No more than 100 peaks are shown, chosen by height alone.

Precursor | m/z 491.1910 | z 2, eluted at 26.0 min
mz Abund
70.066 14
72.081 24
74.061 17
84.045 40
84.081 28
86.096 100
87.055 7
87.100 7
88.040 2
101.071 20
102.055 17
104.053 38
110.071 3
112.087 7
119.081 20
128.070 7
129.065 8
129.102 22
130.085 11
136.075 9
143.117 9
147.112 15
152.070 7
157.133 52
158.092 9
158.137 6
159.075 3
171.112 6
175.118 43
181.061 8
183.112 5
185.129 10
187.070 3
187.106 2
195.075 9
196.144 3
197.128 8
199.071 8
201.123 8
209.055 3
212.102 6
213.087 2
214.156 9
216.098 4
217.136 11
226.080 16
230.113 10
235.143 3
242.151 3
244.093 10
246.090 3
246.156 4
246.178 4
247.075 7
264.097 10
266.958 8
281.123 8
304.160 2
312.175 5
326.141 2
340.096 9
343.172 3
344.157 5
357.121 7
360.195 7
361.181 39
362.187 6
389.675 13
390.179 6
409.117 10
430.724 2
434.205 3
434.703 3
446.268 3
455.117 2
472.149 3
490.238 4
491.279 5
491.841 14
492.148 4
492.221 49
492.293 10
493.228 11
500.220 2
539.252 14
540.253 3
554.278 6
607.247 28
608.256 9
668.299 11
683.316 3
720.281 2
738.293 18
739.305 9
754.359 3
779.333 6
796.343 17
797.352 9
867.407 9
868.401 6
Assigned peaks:
ion	m/z
y1	175.118
y2	304.160
y3	361.181
y5	607.247
y6	738.293
b2	244.093
y1-NH3	158.092
y3-H2O	343.172
y3-NH3	344.157
y6-H2O	720.281
b2-H2O	226.080
b3-H2O	357.121
b4-H2O	472.149
a1	102.055
a2	216.098
Imm-E-H2O	84.045
Imm-N	87.055
Imm-D	88.040
Imm-M	104.053
Imm-R-NH3	112.087
y3 13C	362.187
Proposed peptide: ENMDMGER (98%)
Mods: none | Monoisotopic mass: 980.3692 Da | Precursor error: -1.7 ppm | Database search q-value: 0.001 | Source protein: ATP-dependent rRNA helicase RRP3 (RRP3, P38712) | Residues: 494-501 | Organism: Saccharomyces cerevisiae | Precursor neutral mass: 980.367 Da

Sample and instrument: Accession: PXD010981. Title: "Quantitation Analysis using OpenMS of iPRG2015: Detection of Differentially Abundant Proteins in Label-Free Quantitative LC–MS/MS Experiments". The sample comes from Saccharomyces cerevisiae. Benchmark study testing how statistical analysis affects the detection of differentially abundant proteins in label-free LC-MS/MS. Four samples with a constant yeast tryptic digest background were spiked with six proteins at different known amounts, and each sample was analysed in three acquisitions. This project holds the OpenMS analysis exported to mzTab. Recorded for this sample: strain: S288c (ATCC 204508); material: tryptic digest of whole cells with spiked-in protein digests; spike-in mixture: sample 1. The proteins underwent trypsin digestion. The spectra come from Q Exactive, and fragmentation was by HCD.